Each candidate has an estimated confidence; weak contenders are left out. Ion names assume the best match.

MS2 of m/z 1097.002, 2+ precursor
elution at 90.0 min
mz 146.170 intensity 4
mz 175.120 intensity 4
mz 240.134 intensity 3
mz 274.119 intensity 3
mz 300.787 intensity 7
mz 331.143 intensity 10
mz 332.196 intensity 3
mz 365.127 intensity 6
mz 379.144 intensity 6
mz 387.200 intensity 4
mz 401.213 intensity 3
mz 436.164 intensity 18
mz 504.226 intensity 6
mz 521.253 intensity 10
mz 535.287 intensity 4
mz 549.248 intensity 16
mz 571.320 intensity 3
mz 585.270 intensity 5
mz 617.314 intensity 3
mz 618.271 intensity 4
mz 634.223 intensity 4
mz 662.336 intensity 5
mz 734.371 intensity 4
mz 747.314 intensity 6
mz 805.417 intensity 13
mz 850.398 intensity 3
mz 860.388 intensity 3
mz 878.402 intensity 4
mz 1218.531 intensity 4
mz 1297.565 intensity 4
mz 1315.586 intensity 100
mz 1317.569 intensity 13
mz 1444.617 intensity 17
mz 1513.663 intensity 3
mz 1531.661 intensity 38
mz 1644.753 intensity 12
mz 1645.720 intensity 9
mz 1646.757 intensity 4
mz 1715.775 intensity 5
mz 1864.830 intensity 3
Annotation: 175.120 = y1 +R; 535.287 = y5; 734.371 = y8 +GAA; 805.417 = y9 +A; 1218.531 = y14; 1315.586 = y15 +P; 1444.617 = y16 +E; 1531.661 = y17 +S; 1644.753 = y18 +L; 1715.775 = y19 +A; 331.143 = b3 +IGC[+57.0215]; 549.248 = b5 +FA; 662.336 = b6 +L; 878.402 = b8 +SE; 1297.565 = y15-H2O; 1513.663 = y17-H2O; 860.388 = b8-H2O; 521.253 = a5; 332.196 = int. FAL; 365.127 = int. GC[+57.0215]F; 379.144 = int. C[+57.0215]FA; 436.164 = int. GC[+57.0215]FA
ID: IGC[+57.0215]FALSEPGN[-17.0265]GSDAGAASTTAR - 0.70

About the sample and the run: Sample origin: Rattus norvegicus. Conditions of this sample: strain: Sprague-Dawley; material: liver; treatment: none (standard diet alone); dose: 0 mg/kg body weight; medium: standard diet; time: 12 weeks. The proteins underwent trypsin digestion. Fragmentation: HCD; instrument: Q Exactive.